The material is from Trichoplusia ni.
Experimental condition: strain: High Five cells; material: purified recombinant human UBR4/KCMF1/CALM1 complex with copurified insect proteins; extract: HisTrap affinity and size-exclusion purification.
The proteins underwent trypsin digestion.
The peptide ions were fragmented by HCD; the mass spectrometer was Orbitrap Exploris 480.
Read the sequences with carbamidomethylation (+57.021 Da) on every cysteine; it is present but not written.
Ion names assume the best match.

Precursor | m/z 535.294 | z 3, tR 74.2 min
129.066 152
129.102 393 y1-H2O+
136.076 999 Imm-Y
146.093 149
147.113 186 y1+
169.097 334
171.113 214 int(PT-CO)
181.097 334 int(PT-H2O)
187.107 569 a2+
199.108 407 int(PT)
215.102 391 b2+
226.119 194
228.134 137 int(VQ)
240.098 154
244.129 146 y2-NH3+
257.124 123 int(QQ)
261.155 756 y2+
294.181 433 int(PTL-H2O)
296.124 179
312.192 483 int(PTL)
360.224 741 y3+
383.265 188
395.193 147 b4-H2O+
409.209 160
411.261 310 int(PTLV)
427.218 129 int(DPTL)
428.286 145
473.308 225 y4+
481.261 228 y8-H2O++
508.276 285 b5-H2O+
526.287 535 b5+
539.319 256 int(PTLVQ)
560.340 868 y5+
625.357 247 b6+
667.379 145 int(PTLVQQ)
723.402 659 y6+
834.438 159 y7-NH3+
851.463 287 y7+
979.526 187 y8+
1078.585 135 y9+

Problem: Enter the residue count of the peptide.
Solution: Length: 14 residues.

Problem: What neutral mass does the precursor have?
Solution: 1602.860 Da, obtained as 3 × (m/z − 1.00728).

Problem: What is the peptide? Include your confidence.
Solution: {"VDPTLVQQYSIVNK": 0.99}

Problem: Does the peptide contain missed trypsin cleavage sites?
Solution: None were missed.

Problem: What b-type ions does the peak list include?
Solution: b2, b5 and b6.

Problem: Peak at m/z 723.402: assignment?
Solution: m/z 723.402 is due to y6+, that is, the last 6 residues (YSIVNK), charge 1+.

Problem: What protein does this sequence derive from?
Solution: Protein 4.1 homolog isoform X1 (LOC113494423, A0A7E5VJS5), residues 1872 to 1885.